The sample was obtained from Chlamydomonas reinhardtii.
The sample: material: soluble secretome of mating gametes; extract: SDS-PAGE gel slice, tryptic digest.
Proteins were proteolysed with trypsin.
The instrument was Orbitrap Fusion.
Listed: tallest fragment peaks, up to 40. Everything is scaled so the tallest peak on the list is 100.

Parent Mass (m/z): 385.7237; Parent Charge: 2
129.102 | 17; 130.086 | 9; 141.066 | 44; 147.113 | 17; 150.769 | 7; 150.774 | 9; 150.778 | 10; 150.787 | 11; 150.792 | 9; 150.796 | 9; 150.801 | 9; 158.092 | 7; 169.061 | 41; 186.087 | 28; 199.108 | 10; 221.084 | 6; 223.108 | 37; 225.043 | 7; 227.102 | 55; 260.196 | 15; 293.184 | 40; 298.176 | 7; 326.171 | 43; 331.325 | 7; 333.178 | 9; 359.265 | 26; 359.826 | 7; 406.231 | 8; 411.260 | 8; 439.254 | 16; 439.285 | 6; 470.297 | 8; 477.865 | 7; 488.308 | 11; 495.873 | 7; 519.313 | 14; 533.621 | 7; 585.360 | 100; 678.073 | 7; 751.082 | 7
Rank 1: ANPEVLK (confidence 99%)
Mods: none
Chemical formula: C34H59N9O11
Theoretical neutral mass: 769.4334 Da
Error: -0.7 ppm
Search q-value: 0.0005
Protein match: Uncharacterized protein (CHLRE_03g146487v5, A8J2W2)
Location: 671-677
Taxon: Chlamydomonas reinhardtii
Measured neutral mass: 769.433 Da
Order taken from the database: A1-N2
Fragment annotation: 585.360 -> y5, 227.102 -> int(PE), 326.171 -> int(PEV), 169.061 -> b2-NH3, 293.184 -> y5^2, 186.087 -> b2, 359.265 -> y3, 147.113 -> y1, 129.102 -> y1-H2O, 439.254 -> int(PEVL), 260.196 -> y2, 488.308 -> y4, 199.108 -> int(PE-CO), 130.086 -> y1-NH3, 470.297 -> y4-H2O, 158.092 -> a2